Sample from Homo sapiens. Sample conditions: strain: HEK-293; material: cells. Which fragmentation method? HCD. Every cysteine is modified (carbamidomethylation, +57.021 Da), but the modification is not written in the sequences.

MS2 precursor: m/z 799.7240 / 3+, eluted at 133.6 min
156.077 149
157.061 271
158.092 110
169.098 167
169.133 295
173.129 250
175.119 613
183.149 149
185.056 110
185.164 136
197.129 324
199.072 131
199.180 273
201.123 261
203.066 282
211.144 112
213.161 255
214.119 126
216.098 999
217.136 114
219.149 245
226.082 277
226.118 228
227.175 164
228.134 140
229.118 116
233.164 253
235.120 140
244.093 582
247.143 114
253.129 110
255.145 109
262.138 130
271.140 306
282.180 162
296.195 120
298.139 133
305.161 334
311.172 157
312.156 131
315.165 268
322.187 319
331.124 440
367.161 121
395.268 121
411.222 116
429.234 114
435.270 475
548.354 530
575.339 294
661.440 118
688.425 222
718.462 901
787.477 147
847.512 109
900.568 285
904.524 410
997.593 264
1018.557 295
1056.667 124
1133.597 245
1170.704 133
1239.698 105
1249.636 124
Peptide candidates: {"TNVESLVNEYDDNGEGIILFR": "confident"}
PTMs: none
Calculated mass: 2396.1496 Da
Mass error: +0.2 ppm
Matched intensity: 45%
Protein: Protein disulfide-isomerase A3 (PDIA3, P30101)
Position in protein: 187-207
Precursor neutral mass: 2396.150 Da
Residues whose order the peaks leave open: T1-N2, E4-D11
Ions assigned: {"158.092": "y1-17", "175.119": "y1", "199.072": "b2-17", "216.098": "b2", "226.082": "int. GEG-18", "244.093": "int. GEG", "298.139": "b3-17", "305.161": "y2-17", "315.165": "b3", "322.187": "y2", "429.234": "int. VESL", "435.270": "y3", "548.354": "y4", "661.440": "y5", "718.462": "y6", "847.512": "y7", "904.524": "y8", "1018.557": "y9", "1133.597": "y10"}